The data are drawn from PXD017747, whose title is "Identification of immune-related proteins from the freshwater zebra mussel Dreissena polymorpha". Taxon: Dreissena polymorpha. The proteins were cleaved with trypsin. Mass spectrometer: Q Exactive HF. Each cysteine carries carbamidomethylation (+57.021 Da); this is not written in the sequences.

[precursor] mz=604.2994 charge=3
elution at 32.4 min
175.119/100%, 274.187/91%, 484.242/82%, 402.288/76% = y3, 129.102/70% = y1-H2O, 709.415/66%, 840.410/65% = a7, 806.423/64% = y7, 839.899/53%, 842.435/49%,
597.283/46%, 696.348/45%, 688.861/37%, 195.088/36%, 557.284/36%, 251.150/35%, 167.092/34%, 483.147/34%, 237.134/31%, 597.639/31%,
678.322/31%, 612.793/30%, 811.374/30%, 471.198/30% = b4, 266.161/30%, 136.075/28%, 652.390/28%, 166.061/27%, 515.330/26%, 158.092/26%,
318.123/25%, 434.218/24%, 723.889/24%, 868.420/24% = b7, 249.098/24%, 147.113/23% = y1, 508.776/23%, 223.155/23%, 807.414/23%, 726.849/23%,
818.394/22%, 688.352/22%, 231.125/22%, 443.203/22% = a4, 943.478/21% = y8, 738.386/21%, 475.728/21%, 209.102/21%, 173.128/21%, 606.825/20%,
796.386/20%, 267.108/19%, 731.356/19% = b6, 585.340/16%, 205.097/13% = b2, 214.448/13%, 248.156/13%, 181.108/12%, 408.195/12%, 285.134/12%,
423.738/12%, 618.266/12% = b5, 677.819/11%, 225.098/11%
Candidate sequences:
* FGEHFLHHGTMDVRK, probability 0.90
Modifications: none | Formula: C81H119N25O21S | Theoretical neutral mass: 1809.8733 Da | Matched intensity: 22% | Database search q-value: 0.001 | From protein: GH16 domain-containing protein (DPMN_188878, A0A9D4DRI8) | Organism: Dreissena polymorpha | Observed mass: 1809.876 Da | Residues whose order the peaks leave open: F1-G2, E3-H4, G9-D12, V13-R14
Probably mixed in: ISRVEAADRDVYVCR, charge 3, m/z 603.64; its peaks: 175.119 (y1); 434.218 (y3); 585.340 (b5); 597.283 (y4); 696.348 (y5); 811.374 (y6); 842.435 (b8)